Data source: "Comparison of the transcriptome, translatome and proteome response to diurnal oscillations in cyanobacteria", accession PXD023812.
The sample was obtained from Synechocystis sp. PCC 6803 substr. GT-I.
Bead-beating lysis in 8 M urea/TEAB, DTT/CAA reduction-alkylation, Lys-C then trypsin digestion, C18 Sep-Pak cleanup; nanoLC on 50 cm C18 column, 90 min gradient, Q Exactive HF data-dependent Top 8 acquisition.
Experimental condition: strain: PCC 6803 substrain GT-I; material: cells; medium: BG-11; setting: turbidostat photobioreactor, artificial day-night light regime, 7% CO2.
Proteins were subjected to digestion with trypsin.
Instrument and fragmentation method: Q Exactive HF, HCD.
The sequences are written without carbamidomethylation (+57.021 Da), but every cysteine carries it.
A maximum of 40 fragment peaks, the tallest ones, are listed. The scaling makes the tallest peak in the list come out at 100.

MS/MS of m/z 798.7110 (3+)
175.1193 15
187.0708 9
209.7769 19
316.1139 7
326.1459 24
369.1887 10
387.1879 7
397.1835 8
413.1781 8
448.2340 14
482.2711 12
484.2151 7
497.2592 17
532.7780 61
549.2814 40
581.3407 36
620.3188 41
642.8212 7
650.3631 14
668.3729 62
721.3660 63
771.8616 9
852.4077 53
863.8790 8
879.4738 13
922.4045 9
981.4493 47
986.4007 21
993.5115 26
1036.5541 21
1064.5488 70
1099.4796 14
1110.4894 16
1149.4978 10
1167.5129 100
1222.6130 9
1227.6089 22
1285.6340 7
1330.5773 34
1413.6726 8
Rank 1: RPDIVSPGGNAYGEEMTATCLR
Confidence: almost certain
Runners-up: none found
Molecular formula: C99H160N30O35S2; Calculated mass: 2393.1104 Da; Matched intensity: 90%; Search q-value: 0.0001; Protein: Allophycocyanin alpha chain (apcA, Q01951); Protein positions: 62-83; Taxon: Synechocystis sp.; Precursor neutral mass: 2393.111 Da; Order not shown by the fragments: R1-D3, P7-G9, C20-L21
Ions assigned: 175.12 y1 | 448.23 y3 | 549.28 y4 | 620.32 y5 | 721.37 y6 | 852.41 y7 | 981.45 y8 | 1110.49 y9 | 1167.51 y10 | 1330.58 y11 | 863.88 y16++ | 369.19 b3 | 482.27 b4 | 581.34 b5 | 668.37 b6 | 879.47 b9 | 993.51 b10 | 497.26 b10++ | 1064.55 b11 | 532.78 b11++ | 1227.61 b12 | 642.82 b13++ | 1413.67 b14 | 771.86 b15++ | 1149.50 y10-H2O | 650.36 b6-H2O | 1036.55 a11 | 187.07 internal-GE | 316.11 internal-GEE | 326.15 internal-PGGN | 397.18 internal-PGGNA